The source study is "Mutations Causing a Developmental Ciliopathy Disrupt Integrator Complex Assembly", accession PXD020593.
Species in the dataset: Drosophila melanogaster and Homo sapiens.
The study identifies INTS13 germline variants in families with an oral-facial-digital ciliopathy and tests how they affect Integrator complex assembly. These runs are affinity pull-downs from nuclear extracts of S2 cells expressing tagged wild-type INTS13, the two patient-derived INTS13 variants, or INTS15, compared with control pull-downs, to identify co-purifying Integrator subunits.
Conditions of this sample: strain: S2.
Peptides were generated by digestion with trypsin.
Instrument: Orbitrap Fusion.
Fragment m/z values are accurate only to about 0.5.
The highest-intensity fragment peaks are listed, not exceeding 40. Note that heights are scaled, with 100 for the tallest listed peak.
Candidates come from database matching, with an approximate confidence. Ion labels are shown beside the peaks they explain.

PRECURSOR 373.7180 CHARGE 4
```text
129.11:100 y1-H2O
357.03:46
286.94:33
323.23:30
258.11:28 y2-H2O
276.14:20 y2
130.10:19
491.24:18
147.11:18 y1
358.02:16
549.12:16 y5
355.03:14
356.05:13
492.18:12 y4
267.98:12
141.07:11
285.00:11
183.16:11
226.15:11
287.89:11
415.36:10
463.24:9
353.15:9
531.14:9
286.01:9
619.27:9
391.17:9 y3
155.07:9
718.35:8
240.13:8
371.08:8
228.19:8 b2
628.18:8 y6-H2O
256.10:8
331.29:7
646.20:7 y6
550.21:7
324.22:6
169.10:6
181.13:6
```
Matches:
  KVKPPKPAPGTDEK (confident, 99%)
Modified residues: none | Formula: C67H114N18O20 | Monoisotopic mass: 1490.8457 Da | Intensity explained: 37% | Backbone bonds with an ion: 7 of 13 | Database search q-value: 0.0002 | Protein's organism: Drosophila melanogaster | Residues whose order the peaks leave open: K1-V2, K3-A8